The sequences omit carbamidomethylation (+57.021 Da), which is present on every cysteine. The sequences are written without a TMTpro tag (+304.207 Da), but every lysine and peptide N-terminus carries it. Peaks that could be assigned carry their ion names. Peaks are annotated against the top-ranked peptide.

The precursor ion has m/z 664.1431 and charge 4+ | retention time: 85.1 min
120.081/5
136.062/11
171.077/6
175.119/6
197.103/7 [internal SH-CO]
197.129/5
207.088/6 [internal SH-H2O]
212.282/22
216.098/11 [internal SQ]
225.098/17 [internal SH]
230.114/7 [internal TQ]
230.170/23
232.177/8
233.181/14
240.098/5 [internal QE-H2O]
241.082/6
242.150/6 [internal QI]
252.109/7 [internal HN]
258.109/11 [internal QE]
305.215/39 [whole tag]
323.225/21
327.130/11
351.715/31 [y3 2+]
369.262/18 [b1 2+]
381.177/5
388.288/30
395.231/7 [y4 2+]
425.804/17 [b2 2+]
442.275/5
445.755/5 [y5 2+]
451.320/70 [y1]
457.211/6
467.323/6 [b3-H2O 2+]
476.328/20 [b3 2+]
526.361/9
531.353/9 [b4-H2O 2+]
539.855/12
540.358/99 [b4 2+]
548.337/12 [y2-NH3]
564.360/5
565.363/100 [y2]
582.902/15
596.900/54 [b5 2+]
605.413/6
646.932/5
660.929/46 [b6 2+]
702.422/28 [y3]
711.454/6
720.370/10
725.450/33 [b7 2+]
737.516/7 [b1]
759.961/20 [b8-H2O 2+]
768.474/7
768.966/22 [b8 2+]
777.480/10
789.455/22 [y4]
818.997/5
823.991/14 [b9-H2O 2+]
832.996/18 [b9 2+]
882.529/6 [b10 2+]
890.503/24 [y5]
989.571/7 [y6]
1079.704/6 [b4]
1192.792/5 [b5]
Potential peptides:
1. KLTQIQESQVTSHNK, confident
PTMs: only the fixed ones
Error: +2.0 ppm
Share of listed intensity explained: 75%
Backbone bonds with an ion: 14 of 14
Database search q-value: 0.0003
Protein match: RNA polymerase-associated protein RTF1 homolog (Rtf1, A2AQ19)
Protein's organism: Mus musculus

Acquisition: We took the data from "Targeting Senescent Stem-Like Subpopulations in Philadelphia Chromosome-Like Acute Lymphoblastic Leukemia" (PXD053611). The sample under study is from Mus musculus. Sample details: run type: fraction series; material: leukemia cells from xenograft; health: CRLF2-rearranged Ph-like B-cell acute lymphoblastic leukemia; treatment: ruxolitinib in vivo; extract: TiO2 phosphopeptide enrichment; mixed channels: ruxolitinib 0, 3, 7, 28, 56 days in two xenograft models; fraction: 20. Digestion enzyme: trypsin. Setup: Q Exactive HF, HCD.